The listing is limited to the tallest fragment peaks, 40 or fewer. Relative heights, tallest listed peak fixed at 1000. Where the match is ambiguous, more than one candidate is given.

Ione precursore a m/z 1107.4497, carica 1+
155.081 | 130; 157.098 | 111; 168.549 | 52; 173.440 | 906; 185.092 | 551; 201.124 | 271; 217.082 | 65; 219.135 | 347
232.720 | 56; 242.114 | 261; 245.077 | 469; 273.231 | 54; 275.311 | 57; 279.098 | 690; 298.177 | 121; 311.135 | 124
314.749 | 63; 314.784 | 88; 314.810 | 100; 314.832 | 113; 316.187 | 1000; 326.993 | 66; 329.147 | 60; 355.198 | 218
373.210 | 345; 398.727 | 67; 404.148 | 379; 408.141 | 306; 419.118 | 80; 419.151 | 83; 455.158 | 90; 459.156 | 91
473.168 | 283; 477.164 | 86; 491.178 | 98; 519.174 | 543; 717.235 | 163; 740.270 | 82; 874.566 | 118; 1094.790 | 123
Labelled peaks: y2 219.135, y3 316.187, y4 373.210, b3 404.148, b4 519.174, y2-H2O 201.124, y3-H2O 298.177, y4-H2O 355.198, b6-H2O 717.235, a4 491.178, int. SGP 242.114, int. SGPS 329.147, int. EYD 408.141
Candidate peptides: {"[Gln->pyro-Glu]-QEYDESGPSI": "99%"}
Modifications: cyclisation to pyroglutamate on the N-terminus
Molecular formula: C47H66N10O21
Theoretical neutral mass: 1106.4404 Da
Mass error: +1.8 ppm
Intensity explained: 46%
Bond coverage: 5 of 9
Neutral mass: 1106.442 Da

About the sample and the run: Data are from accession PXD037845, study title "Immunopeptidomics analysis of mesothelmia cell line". Sample species: Homo sapiens. Enzyme field: none; sample not digested. Instrument | Orbitrap Fusion.